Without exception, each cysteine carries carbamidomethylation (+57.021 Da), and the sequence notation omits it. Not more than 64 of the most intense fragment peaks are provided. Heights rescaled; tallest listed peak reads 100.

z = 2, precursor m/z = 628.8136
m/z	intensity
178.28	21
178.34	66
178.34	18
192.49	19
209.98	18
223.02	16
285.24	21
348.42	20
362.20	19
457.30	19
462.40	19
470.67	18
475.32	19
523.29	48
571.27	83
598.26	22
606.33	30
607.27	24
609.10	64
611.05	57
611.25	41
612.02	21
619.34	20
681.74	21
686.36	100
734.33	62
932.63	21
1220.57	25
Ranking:
1. VNDLEYPLFF (60%)
Precursor neutral mass: 1255.613 Da
Interpreted peaks: 686.36 [y5]; 571.27 [b5]; 734.33 [b6]; 523.29 [y4]

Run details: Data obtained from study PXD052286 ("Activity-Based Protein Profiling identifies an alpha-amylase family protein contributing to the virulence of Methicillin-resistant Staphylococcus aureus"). The sample analysed here came from Staphylococcus aureus. Experimental condition: strain: USA300 JE2; material: cells; medium: tryptic soy agar with 100 mM MgCl2; time: 24 h growth; extract: streptavidin enrichment of probe-labelled proteins. Enzyme: trypsin. Instrument and fragmentation method: LTQ Orbitrap, CID.